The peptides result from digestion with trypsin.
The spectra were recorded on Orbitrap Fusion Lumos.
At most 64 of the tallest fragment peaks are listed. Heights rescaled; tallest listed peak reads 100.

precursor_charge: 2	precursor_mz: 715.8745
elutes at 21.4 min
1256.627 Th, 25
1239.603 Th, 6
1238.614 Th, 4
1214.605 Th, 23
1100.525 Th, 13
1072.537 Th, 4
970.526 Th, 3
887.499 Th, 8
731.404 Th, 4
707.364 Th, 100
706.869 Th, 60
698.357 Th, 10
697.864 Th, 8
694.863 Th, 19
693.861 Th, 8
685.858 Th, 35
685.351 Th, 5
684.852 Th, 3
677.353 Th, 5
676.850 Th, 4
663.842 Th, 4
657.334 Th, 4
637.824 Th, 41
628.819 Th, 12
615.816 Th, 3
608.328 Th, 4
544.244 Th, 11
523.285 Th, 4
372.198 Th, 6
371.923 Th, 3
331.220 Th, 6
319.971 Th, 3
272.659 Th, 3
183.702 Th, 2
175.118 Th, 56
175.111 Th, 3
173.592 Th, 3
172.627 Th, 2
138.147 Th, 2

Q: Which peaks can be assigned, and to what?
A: y1 175.118, y2 331.220, y8 887.499, y11++ 608.328, b3 372.198, b5 544.244, b6 657.334, b11 1100.525, b12 1256.627, b12++ 628.819, b12-H2O 1238.614, b12-NH3 1239.603, a11 1072.537, precursor-H2O++ 706.869, precursor-NH3++ 707.364

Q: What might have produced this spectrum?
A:
- TNRGDLLSGGERR (confident)

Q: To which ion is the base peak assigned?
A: That's precursor-NH3++ at m/z 707.364, in other words the whole peptide after loss of ammonia.

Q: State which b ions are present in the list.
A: b3, b5, b6, b11 and b12.

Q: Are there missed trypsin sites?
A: Missed cleavage count: 2; located after R3 and R12.